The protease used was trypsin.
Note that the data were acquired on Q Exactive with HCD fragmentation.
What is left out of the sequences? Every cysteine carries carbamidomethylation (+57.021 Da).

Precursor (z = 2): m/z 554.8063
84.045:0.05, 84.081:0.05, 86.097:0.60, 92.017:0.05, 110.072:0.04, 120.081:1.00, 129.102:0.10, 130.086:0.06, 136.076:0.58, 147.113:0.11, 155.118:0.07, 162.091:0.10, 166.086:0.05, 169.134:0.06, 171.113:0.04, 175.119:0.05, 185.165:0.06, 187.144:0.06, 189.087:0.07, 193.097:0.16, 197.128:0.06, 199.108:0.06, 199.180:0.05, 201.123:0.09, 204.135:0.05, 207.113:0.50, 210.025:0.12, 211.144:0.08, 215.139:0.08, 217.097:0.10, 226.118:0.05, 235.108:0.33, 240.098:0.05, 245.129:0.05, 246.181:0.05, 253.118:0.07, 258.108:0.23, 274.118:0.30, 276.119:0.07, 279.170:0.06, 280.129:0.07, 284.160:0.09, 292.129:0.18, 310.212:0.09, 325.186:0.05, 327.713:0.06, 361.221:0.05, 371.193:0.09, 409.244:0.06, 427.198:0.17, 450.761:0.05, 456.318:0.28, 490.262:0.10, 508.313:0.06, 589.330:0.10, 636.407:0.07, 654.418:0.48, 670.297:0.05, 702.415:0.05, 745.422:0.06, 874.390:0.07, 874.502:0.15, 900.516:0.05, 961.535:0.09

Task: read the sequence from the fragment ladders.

The precursor at m/z 554.8063, charge 2+, has a neutral mass of 1107.598 Da.

y series, read from the C-terminus, starting from water plus a proton (19.018):
y1 147.113: +128.095 = K
y2 246.181: +99.068 = V
y4 456.318: +210.137 = possibly L/I + P
y6 654.418: +198.100 = possibly P + T
y8 874.502: +220.084 = possibly G + Y
y9 961.535: +87.033 = S
End of the y ladder to MH+: 147.07 = F

b series | from N-terminus | start H+ (1.007):
b2 235.108: +234.101 = possibly A + Y, or F + S, or H + P
b3 292.129: +57.021 = G

From b 292.129, y 654.418 and the neutral mass: 163.07 = Y

Partial sequence: FSGY<198.100><210.137>VK.

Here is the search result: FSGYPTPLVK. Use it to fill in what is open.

PT accounts for the 198.100 gap (calc. 198.100).
PL accounts for the 210.137 gap (calc. 210.137).
The peptide's calculated mass is 1107.596 Da.

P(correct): 0.99
Fragment ions: {"imm. K-NH3": 84.081, "imm. L/I": 86.097, "imm. F": 120.081, "y_1-H2O+": 129.102, "y_1-NH3+": 130.086, "imm. Y": 136.076, "y_1+": 147.113, "int PT-CO": 171.113, "int PT": 199.108, "a_2+": 207.113, "int PL": 211.144, "b_2-H2O+": 217.097, "b_2+": 235.108, "y_2+": 246.181, "b_3-H2O+": 274.118, "b_3+": 292.129, "int PLV": 310.212, "y_6++": 327.713, "y_7++": 409.244, "y_4+": 456.318, "int PTPLV": 508.313, "y_6-H2O+": 636.407, "y_6+": 654.418, "y_8+": 874.502, "y_9+": 961.535}